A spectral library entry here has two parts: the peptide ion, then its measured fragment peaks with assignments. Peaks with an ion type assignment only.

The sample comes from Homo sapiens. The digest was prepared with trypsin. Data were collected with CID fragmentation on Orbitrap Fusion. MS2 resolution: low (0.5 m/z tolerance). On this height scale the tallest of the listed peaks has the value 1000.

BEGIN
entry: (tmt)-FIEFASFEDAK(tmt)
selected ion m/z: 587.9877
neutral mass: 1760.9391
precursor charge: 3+
(376.19,931) y1 / (419.49,286) b5²⁺ or y5²⁺ / (447.31,372) y2
(527.61,956) b7-H2O²⁺ / (536.17,209) b7²⁺ / (544.28,64) y3-H2O
(562.33,1000) y3 / (582.09,325) p-H2O³⁺ / (600.62,336) b8²⁺
(637.29,241) y9²⁺ / (658.59,422) b9²⁺ / (691.17,323) y4
(692.16,151) y4 13C / (693.79,578) b10²⁺ or y10²⁺ / (766.29,116) b4
(837.43,88) b5 / (838.51,297) y5 / (924.60,270) b6
(925.76,83) b6 13C
END
Chance of being right: 99%